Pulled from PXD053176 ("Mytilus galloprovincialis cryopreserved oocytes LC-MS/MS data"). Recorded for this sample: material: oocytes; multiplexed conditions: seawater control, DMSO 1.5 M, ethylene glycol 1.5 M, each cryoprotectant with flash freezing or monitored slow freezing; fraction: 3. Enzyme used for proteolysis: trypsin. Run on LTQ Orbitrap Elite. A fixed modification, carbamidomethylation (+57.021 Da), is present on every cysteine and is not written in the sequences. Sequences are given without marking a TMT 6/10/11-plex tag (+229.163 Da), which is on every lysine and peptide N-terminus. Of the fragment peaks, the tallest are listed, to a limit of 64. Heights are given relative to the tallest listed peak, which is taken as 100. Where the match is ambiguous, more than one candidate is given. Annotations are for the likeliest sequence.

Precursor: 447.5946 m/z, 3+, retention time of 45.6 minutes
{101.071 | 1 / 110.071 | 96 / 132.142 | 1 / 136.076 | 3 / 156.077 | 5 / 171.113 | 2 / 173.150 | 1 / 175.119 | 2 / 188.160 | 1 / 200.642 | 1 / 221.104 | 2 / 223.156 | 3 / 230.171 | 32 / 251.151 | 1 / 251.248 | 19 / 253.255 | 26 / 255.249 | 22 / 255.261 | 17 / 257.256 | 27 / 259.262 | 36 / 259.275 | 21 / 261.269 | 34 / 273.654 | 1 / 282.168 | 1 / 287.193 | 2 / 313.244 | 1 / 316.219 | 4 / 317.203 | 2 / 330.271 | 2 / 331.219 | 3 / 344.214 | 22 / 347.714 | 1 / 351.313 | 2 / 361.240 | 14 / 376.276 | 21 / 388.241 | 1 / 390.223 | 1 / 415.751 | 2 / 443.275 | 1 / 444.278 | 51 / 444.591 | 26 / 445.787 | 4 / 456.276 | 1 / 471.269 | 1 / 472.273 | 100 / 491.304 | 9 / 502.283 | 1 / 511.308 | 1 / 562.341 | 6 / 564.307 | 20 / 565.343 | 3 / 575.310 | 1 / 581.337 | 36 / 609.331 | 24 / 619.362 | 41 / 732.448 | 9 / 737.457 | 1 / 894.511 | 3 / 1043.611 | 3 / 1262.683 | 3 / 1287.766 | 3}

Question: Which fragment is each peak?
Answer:
imm(Q) 101.071
imm(H) 110.071
internal LG 171.113
internal HL-CO 223.156
intact tag 230.171
internal HL 251.151
b1 287.193
a2 316.219
b2 344.214
y1 376.276
b6(2+) 390.223
a3 444.278
b3 472.273
y2 491.304
y3 562.341
a4 581.337
b4 609.331
y4 619.362
y5 732.448

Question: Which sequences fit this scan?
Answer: GGQHLGADK (confidence 99%)

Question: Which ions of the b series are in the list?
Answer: b1, b2, b3, b4 and b6.